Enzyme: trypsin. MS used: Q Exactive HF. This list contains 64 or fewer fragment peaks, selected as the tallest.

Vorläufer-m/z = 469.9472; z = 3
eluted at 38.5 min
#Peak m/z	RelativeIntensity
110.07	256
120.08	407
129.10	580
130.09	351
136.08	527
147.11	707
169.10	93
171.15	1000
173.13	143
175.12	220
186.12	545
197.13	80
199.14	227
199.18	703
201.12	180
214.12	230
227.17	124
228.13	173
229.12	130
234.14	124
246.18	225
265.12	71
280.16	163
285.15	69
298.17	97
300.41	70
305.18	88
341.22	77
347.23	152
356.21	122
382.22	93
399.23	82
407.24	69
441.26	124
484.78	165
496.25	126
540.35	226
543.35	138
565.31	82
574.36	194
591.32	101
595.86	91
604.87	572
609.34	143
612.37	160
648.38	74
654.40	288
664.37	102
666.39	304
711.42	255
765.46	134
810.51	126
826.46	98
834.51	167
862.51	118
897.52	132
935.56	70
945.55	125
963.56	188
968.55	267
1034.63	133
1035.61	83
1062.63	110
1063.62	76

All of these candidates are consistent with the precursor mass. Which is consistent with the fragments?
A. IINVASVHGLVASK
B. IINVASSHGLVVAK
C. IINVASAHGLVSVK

Best fit: A
Matches (b and y ions) = 12 for A, 7 for B and 8 for C.

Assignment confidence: 0.99
Peak identities: 147.11 y1; 199.18 a2; 129.10 y1-H2O; 130.09 y1-NH3; 968.55 y10; 110.07 H immonium; 711.42 y7; 574.36 y6; 484.78 y10²⁺; 897.52 y9; 227.17 b2; 234.14 y2; 356.21 y7²⁺; 591.32 y12²⁺; 305.18 y3; 341.22 b3; 285.15 internal NVA; 407.24 internal VHGL